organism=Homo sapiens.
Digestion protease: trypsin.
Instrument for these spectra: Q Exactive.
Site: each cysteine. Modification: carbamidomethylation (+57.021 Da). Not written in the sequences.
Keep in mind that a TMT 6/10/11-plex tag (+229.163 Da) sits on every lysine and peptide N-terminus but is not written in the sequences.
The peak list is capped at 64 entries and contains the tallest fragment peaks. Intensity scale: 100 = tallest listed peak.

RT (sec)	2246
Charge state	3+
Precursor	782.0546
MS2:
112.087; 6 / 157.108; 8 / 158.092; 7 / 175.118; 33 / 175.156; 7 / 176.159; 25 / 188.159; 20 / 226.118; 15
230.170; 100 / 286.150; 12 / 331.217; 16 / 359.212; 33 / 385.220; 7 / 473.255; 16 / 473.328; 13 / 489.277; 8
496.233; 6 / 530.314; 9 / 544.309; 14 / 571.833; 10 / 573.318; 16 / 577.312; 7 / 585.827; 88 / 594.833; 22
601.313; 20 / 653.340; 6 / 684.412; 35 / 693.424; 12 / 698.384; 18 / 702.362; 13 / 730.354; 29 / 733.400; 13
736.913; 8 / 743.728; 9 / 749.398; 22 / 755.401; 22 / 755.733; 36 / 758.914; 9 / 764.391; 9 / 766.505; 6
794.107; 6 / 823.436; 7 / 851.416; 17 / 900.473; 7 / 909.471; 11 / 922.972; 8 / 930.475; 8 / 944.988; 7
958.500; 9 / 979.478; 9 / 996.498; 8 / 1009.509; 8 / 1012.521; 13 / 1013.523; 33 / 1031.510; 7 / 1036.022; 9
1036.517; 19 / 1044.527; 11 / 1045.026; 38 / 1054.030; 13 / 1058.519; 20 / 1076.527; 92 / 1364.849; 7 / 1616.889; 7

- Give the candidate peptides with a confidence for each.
  ENQEKT[Phospho]PQSSTSSVQR
Estimated confidence: almost certain
Next best: nothing close

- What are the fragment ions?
  imm R-NH3 (112.087); y1-H2O (157.108); y1-NH3 (158.092); y1 (175.118); int(PQ) (226.118); intact tag (230.170); y2-NH3 (286.150); a1 (331.217); b1 (359.212); y3-NH3 (385.220); b2 (473.255); y4 (489.277); b5++ (544.309); a3 (573.318); b6-H3PO4++ (585.827); b3 (601.313); b8-H3PO4++ (698.384); a4 (702.362); b4 (730.354); precursor-H3PO4+++ (749.398); y12-H3PO4++ (758.914); y7 (764.391); y13-H3PO4++ (823.436); y8 (851.416); b13-H3PO4++ (922.972); y9 (979.478); y10-H2O (1058.519); y10 (1076.527)